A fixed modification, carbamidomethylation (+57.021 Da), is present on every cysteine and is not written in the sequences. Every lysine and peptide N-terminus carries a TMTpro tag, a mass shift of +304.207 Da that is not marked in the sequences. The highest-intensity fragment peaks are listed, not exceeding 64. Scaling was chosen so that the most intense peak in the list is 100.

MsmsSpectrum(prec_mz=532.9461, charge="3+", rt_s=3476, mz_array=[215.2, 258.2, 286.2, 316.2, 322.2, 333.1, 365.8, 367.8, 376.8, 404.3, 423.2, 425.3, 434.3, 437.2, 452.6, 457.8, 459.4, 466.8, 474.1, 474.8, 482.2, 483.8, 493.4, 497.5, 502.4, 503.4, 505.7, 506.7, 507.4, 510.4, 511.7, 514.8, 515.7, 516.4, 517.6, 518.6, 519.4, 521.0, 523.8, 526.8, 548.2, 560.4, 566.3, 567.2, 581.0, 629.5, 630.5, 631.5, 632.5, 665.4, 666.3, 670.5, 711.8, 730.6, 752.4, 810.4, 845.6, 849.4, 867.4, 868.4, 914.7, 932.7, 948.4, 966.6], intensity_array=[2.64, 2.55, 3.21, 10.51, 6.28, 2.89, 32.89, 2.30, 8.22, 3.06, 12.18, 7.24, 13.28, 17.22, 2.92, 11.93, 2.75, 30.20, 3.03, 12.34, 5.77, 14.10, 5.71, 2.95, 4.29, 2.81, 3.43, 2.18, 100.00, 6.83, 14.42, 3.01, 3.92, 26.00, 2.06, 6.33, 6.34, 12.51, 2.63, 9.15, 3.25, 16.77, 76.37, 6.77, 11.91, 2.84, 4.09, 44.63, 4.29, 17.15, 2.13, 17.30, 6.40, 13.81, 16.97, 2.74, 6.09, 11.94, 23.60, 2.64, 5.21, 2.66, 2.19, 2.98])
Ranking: {"VGVAVDSIDDM(ox)R": "50%", "VGVAVDSLDDM(ox)R": "50%"}
What each peak is (first sequence): 322.2 [y(2)], 365.8 [b(5)++], 376.8 [y(6)++], 404.3 [b(1)], 423.2 [b(6)++], 434.3 [y(7)++], 437.2 [y(3)], 457.8 [b(7)-H2O++], 466.8 [b(7)++], 474.8 [y(8)-H2O++], 483.8 [y(8)++], 519.4 [y(9)++], 560.4 [b(3)], 581.0 [b(9)++], 631.5 [b(4)], 632.5 [b(4) isotope], 665.4 [y(5)], 666.3 [y(5) isotope], 730.6 [b(5)], 752.4 [y(6)], 845.6 [b(6)], 849.4 [y(7)-H2O], 867.4 [y(7)], 868.4 [y(7) isotope], 932.7 [b(7)], 966.6 [y(8)]

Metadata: The sample was sourced from Streptomyces venezuelae. Conditions of this sample: strain: NRRL B-65442; material: mycelium from agar colonies; time: 5 days; mixed channels: wild type and mtrA deletion, each on MYM agar and R2YE agar; genome: NZ_CP018074.1. Digest: trypsin. Acquired on Orbitrap Eclipse with CID. Low-resolution MS/MS; allow 0.5 m/z on fragment masses.